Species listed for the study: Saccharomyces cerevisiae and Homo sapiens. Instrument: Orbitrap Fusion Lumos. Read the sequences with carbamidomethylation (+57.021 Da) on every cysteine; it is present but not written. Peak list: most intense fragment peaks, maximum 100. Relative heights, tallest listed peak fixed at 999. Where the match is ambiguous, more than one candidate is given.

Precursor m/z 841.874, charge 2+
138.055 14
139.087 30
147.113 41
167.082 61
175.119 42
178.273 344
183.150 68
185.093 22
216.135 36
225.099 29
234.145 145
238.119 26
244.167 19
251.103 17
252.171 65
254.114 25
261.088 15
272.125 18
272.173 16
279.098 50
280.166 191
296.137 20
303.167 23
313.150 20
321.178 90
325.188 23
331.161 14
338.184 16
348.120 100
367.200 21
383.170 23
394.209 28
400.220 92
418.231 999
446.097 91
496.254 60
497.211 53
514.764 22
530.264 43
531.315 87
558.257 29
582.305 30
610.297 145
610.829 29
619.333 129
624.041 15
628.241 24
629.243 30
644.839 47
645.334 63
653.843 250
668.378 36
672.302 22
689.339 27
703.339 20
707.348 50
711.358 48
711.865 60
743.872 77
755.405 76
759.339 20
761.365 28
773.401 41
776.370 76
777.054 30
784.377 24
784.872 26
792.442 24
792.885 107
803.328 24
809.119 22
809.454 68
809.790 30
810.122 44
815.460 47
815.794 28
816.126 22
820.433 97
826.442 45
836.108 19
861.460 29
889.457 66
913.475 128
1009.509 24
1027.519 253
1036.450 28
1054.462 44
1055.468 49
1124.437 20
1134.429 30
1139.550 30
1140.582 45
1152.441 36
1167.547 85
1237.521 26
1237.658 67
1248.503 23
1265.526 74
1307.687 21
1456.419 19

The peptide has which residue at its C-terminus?
Lysine, i.e. K.

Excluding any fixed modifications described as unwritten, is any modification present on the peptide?
Yes. Reportable: phosphorylation on S3.

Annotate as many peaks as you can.
m/z 147.113: y(1)
m/z 234.145: y(2)
m/z 321.178: y(3)
m/z 418.231: y(4)
m/z 531.315: y(5)
m/z 668.378: y(6)
m/z 755.405: y(7)
m/z 826.442: y(8)
m/z 913.475: y(9)
m/z 1027.519: y(10)
m/z 1237.658: y(12)
m/z 619.333: y(12)++
m/z 279.098: b(2)
m/z 446.097: b(3)
m/z 1152.441: b(10)
m/z 1265.526: b(11)
m/z 216.135: y(2)-H2O
m/z 303.167: y(3)-H2O
m/z 400.220: y(4)-H2O
m/z 1009.509: y(10)-H2O
m/z 653.843: y(13)-H3PO4++
m/z 711.358: y(14)-H3PO4++
m/z 261.088: b(2)-H2O
m/z 348.120: b(3)-H3PO4
m/z 558.257: b(5)-H3PO4
m/z 672.302: b(6)-H3PO4
m/z 759.339: b(7)-H3PO4
m/z 1054.462: b(10)-H3PO4
m/z 1134.429: b(10)-H2O
m/z 1167.547: b(11)-H3PO4
m/z 1248.503: b(11)-NH3
m/z 251.103: a(2)
m/z 1124.437: a(10)
m/z 1237.521: a(11)
m/z 792.885: precursor-H3PO4++
m/z 167.082: int(PS-H2O)
m/z 185.093: int(PS)
m/z 225.099: int(SH)
m/z 254.114: int(PSS-H2O)
m/z 272.125: int(PSS)
m/z 296.137: int(ASH)
m/z 325.188: int(PIN)
m/z 338.184: int(SHI)
m/z 383.170: int(SASH)
m/z 711.865: y(14)-H3PO4++ isotope
m/z 1055.468: b(10)-H3PO4 isotope

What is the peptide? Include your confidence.
* YDS(ph)PINSASHIPSSK	0.99

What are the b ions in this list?
b2, b3, b10 and b11.

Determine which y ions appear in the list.
y1, y2, y3, y4, y5, y6, y7, y8, y9, y10 and y12.

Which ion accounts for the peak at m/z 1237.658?
That's y(12) at m/z 1237.658, in other words the last 12 residues (PINSASHIPSSK), charge 1+.